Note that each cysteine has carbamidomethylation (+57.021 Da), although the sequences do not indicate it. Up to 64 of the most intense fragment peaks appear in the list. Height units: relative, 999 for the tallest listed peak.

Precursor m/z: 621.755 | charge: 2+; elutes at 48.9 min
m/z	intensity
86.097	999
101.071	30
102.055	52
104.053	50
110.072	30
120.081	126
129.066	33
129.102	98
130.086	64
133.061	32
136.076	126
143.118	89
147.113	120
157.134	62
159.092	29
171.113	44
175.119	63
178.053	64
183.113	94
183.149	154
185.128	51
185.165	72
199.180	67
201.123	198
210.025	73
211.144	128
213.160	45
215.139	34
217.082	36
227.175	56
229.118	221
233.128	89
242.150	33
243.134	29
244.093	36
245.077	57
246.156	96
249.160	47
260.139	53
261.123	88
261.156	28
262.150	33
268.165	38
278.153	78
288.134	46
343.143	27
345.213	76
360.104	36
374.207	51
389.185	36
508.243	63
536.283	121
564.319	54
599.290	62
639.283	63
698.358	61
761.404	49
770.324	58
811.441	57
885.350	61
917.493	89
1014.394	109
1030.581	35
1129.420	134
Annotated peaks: 86.10 [imm(L/I)]; 102.06 [imm(E)]; 104.05 [imm(M)]; 129.10 [y1-18]; 130.09 [y1-17]; 147.11 [y1]; 201.12 [a2]; 217.08 [int(DE-28)]; 229.12 [b2]; 245.08 [int(DE)]; 261.12 [y2-17]; 278.15 [y2]; 360.10 [int(DED)]; 389.19 [y3-18]; 508.24 [y4]; 639.28 [y5]; 770.32 [y6]; 885.35 [y7]; 1014.39 [y8]; 1129.42 [y9]
Ranked matches:
  IDEDMMTEMK	0.99
Molecular formula: C49H83N11O20S3
Calculated monoisotopic mass: 1241.4978 Da
Bond coverage: 8 of 9
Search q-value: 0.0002
Protein match: EF-hand domain-containing protein (PLOB_00015840, A0ABN8R901)
Observed mass: 1241.495 Da

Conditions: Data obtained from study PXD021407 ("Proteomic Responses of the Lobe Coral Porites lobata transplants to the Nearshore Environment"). The sample was obtained from Porites lobata. Reciprocal transplant experiment with lobe coral colonies from a polluted nearshore site and a less polluted offshore site, testing whether the populations are locally adapted. Fragments of three colonies per population were back- or cross-transplanted for 30 days (4 origin-by-site treatments) and the coral host proteome was compared. Experimental condition: material: coral fragment; extract: host S9 post-mitochondrial protein fraction, tryptic digest. Peptides were generated by digestion with trypsin. The peptide ions were fragmented by HCD; the mass spectrometer was Q Exactive.